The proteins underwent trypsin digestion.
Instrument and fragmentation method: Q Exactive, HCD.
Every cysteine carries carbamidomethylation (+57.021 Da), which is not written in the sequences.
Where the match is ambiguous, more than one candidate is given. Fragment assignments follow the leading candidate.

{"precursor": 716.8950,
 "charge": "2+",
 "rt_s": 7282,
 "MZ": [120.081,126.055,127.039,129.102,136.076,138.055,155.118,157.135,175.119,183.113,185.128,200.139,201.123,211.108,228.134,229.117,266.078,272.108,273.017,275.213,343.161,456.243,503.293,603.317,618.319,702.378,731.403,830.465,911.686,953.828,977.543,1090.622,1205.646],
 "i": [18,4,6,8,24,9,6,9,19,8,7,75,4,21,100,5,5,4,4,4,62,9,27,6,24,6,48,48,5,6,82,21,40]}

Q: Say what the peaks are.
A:
175.119: y1
503.293: y4
618.319: y5
731.403: y6
830.465: y7
977.543: y8
1090.622: y9
1205.646: y10
228.134: b2
343.161: b3
456.243: b4
603.317: b5
702.378: b6
211.108: b2-17
200.139: a2
201.123: int LD-28
229.117: int LD
120.081: immonium F

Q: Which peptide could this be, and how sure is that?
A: NLDIFVLDNTLR, firm, 99%